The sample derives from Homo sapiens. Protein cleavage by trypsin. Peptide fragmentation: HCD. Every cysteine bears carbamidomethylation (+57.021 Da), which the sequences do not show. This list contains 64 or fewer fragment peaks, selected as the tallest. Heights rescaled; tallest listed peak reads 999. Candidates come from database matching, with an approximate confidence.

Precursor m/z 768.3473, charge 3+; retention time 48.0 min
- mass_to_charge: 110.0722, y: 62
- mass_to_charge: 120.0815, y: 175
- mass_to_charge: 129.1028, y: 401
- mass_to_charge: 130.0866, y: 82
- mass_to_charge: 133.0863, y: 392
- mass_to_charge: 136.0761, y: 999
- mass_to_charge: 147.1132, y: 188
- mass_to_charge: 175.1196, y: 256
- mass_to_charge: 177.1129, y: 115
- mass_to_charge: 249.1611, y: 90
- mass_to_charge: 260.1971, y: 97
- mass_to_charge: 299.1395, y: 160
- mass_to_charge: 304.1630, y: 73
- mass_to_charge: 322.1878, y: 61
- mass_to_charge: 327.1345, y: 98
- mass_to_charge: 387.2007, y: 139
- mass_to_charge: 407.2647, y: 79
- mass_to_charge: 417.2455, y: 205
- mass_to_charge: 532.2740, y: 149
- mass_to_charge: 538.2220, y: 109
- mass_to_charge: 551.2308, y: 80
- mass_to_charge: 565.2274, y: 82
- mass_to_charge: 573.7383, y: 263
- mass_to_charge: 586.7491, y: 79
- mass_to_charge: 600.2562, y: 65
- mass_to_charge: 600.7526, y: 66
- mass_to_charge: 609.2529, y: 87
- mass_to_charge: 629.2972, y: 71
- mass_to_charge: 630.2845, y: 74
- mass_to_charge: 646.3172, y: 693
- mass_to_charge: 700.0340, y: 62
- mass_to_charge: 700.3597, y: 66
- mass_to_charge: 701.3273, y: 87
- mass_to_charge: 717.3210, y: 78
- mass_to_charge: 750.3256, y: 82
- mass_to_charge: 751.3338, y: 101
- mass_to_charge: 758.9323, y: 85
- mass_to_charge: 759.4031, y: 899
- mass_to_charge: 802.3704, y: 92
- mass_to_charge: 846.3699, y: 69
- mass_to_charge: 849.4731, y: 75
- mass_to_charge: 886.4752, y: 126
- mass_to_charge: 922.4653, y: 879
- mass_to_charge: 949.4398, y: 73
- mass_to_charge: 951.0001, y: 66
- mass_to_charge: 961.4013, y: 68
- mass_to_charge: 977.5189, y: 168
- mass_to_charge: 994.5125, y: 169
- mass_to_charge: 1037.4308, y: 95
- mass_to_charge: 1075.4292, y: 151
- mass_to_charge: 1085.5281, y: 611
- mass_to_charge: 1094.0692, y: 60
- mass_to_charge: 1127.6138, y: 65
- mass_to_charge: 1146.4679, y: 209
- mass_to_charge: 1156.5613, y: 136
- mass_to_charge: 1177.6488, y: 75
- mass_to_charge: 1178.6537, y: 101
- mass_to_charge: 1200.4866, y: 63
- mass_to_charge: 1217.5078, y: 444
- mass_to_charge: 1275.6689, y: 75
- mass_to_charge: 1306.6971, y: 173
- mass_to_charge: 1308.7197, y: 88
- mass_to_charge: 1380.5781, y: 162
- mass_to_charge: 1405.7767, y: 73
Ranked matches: {"SSEYHLEDNAAYYLNDLER as its M+1 isotope": "very likely"}
Modified residues: none
Molecular formula: C100H144N26O37
Monoisotopic mass: 2301.0186 Da
Matched intensity: 64%
Neutral mass: 2302.020 Da (M+1 peak)
Order not fixed by the main ion series: S1-L6
Annotated peaks: 175.1196 is y1 | 304.1630 is y2 | 417.2455 is y3 | 532.2740 is y4 | 646.3172 is y5 | 759.4031 is y6 | 922.4653 is y7 | 1085.5281 is y8 | 1156.5613 is y9 | 717.3210 is b6 | 846.3699 is b7 | 961.4013 is b8 | 1075.4292 is b9 | 538.2220 is b9^2+ | 1146.4679 is b10 | 573.7383 is b10^2+ | 1217.5078 is b11 | 609.2529 is b11^2+ | 1380.5781 is b12 | 629.2972 is y5-NH3 | 565.2274 is b10-NH3^2+ | 1200.4866 is b11-NH3 | 600.2562 is b11-H2O^2+ | 600.7526 is b11-NH3^2+ | 299.1395 is int YY-CO | 327.1345 is int YY | 110.0722 is Imm-H | 136.0761 is Imm-Y